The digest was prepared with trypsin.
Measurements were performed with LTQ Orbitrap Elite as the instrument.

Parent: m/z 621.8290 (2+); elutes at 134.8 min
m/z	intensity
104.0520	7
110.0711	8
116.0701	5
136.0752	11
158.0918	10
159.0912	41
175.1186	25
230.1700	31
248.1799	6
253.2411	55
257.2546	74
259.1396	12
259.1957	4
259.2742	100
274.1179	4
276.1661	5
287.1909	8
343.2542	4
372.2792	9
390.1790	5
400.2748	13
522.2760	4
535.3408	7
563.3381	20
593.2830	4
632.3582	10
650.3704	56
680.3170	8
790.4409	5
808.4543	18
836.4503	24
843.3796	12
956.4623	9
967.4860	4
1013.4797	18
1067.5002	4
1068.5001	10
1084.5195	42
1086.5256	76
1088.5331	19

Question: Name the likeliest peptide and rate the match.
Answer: [TMT6plex]-GLYSWMTR
Certainty: 0.99

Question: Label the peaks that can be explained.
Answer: Imm-M 104.0520, Imm-Y 136.0752, y1-NH3 158.0918, Imm-W 159.0912, y1 175.1186, cleaved tag 230.1700, y2-NH3 259.1396, a1 259.1957, y2 276.1661, b1 287.1909, a2 372.2792, y3-NH3 390.1790, b2 400.2748, a3 535.3408, b3 563.3381, y4 593.2830, b4-H2O 632.3582, b4 650.3704, y5 680.3170, a5 808.4543, b5 836.4503, y6 843.3796, y7 956.4623, b6 967.4860

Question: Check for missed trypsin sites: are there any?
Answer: No.

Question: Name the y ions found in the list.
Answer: y1, y2, y4, y5, y6 and y7.